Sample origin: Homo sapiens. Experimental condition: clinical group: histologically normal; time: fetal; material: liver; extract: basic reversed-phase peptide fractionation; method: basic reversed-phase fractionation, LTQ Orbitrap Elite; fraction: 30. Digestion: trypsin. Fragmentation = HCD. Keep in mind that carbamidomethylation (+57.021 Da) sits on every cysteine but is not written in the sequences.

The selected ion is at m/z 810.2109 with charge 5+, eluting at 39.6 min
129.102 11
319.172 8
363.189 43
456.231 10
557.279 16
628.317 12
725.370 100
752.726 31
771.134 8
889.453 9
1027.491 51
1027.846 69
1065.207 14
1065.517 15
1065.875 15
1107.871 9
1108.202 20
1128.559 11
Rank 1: VKTDRPLPENPYHSRPRPDPSPEIEGDLQPATHGSR with an M+1 precursor
Confidence in the match: 75%
Lower-ranked matches: VKTDRPLPEN(deam)PYHSRPRPDPSPEIEGDLQPATHGSR (confidence 10%)
A deamidated peptide is hard to tell from a heavier isotope of the unmodified one.
Protein's organism: Homo sapiens; Precursor neutral mass: 4046.018 Da (M+1 peak)
Peak assignments (first sequence): 725.370 = y(7), 363.189 = y(7)++, 752.726 = b(19)+++, 557.279 = y(5), 1065.207 = b(28)+++, 628.317 = y(6), 1128.559 = y(21)++, 456.231 = y(4), 889.453 = b(23)+++, 319.172 = y(3)